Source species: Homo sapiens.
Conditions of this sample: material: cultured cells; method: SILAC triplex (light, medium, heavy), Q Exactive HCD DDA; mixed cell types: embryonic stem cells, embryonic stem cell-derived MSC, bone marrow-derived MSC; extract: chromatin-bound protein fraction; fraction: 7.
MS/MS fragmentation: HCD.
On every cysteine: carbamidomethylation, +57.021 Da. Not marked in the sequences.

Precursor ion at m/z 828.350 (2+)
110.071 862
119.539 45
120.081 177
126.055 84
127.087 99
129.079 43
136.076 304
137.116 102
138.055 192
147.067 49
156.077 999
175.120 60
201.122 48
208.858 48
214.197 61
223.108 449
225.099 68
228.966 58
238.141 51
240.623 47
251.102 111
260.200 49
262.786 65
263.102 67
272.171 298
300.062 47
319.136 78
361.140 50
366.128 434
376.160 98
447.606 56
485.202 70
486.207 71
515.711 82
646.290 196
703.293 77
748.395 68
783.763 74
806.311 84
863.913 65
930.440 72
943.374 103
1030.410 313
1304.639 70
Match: SYDFISHCAAQGYH
ID confidence: very strong
Modifications: only the fixed ones | Chemical formula: C73H98N20O23S | Monoisotopic mass: 1654.6834 Da | Bond coverage: 9 of 13 | Measured neutral mass: 1654.685 Da
Fragment ions: y1 at 156.077 | immonium H at 110.071 | a2 at 223.108 | b3 at 366.128 | y9 at 1030.410 | immonium Y at 136.076 | y6 at 646.290 | immonium F at 120.081 | b2 at 251.102 | y8 at 943.374 | y3 at 376.160 | y7 at 806.311 | y9²⁺ at 515.711 | y2 at 319.136 | y12²⁺ at 703.293 | y4-H2O at 486.207 | internal-SH at 225.099 | internal-DF at 263.102 | internal-IS at 201.122